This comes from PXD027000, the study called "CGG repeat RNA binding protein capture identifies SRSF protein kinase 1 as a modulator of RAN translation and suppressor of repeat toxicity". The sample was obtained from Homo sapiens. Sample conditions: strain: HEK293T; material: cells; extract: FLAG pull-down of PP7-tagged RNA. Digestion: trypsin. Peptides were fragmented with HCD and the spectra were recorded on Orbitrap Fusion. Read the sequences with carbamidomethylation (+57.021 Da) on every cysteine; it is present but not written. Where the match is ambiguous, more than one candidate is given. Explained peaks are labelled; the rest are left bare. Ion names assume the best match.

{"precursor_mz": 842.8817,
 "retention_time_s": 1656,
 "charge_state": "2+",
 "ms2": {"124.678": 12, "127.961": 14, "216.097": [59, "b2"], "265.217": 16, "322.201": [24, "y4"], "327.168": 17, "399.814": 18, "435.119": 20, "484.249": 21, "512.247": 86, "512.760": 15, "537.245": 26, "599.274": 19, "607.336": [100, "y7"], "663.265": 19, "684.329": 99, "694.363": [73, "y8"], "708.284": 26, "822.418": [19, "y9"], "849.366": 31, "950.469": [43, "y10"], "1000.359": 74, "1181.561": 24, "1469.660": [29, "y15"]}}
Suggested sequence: SQSSDTEQQSPTSGGGK[Label:2H(4)] - probable, 90%
Formula: C64H101[2H]4N21O32; Monoisotopic mass: 1683.7486 Da; Error: +0.2 ppm; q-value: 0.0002; From protein: Eukaryotic translation initiation factor 4B (EIF4B, P23588); Residues: 495-511; Taxon: Homo sapiens